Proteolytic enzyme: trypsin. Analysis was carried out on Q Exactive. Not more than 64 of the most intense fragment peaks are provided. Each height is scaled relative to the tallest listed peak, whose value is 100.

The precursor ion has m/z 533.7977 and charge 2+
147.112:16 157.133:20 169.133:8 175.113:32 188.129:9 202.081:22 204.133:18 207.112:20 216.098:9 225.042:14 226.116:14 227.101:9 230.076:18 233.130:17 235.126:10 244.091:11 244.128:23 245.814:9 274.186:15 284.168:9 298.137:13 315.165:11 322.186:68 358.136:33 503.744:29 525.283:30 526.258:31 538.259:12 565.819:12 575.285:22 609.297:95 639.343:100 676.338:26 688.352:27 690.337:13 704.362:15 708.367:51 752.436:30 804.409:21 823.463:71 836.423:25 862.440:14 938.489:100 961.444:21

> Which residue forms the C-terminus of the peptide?
That is arginine (R).

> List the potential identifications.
{"KDAIITSYR": "very high"}

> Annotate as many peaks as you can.
226.12  b2-H2O
227.10  b2-NH3
244.13  b2
298.14  b3-NH3
315.17  b3
525.28  precursor-NH3++
526.26  y4
639.34  y5
823.46  y7
938.49  y8

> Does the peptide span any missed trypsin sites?
Missed after K1; count 1.

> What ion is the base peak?
The peak at m/z 938.489 is the ion y8, which here means the last 8 residues (DAIITSYR), charge 1+.